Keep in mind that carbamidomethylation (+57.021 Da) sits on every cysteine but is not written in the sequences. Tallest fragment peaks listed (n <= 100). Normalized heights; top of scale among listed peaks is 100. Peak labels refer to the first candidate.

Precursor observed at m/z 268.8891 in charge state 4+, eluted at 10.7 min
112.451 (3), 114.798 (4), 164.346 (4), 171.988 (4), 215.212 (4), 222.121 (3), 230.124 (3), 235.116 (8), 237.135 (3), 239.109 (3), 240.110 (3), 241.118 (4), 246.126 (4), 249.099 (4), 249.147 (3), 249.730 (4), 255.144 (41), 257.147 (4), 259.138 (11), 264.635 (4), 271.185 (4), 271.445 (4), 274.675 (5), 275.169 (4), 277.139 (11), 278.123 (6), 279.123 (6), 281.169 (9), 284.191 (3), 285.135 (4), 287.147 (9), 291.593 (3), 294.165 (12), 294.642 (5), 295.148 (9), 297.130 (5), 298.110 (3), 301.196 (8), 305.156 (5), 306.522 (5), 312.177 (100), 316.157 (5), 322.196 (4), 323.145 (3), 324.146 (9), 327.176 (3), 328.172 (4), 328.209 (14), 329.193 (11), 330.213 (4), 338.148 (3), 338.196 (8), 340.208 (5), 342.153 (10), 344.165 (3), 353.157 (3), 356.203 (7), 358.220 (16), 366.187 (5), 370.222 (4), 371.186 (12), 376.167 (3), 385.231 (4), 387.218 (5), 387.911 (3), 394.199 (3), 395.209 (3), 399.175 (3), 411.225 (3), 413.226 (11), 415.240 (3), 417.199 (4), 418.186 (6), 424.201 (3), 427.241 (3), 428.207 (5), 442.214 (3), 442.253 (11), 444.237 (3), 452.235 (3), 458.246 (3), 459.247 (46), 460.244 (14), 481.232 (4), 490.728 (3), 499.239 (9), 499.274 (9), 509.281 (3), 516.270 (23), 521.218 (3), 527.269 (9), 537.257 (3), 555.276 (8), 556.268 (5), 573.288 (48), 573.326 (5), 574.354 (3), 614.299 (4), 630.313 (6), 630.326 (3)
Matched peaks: y2 +HR (312.18), y3 +F (459.25), y3²⁺ (230.12), y4 +G (516.27), y5 +G (573.29), y5²⁺ (287.15), y6 +G (630.31), y7²⁺ +G (344.17), b3 +SR(+28.03)G (329.19), b5²⁺ +GG (222.12), b8 +GGG (614.30), y2-H2O (294.17), y2-NH3 (295.15), y3-NH3 (442.21), y4-NH3 (499.24), b2-NH3 (255.14), a3 (301.20), p-NH3⁴⁺ (264.64), internal FH (285.14), internal GFH (342.15), internal R(+28.03)GGG (356.20), internal GGFH (399.18)
Interpretation: SR(+28.03)GGGGGGFHR (85%)
Modified residues: dimethylation on R2 | Formula: C44H69N19O13 | Monoisotopic mass: 1071.5322 Da | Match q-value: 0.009 | Protein match: Splicing factor, proline- and glutamine-rich (SFPQ, P23246) | Position in protein: 8-18 | Measured neutral mass: 1071.527 Da | Order taken from the database: S1-G3, H10-R11

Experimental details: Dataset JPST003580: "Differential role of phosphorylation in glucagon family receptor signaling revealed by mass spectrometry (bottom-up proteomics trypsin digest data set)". The sample analysed here came from Homo sapiens. The sample was digested using trypsin.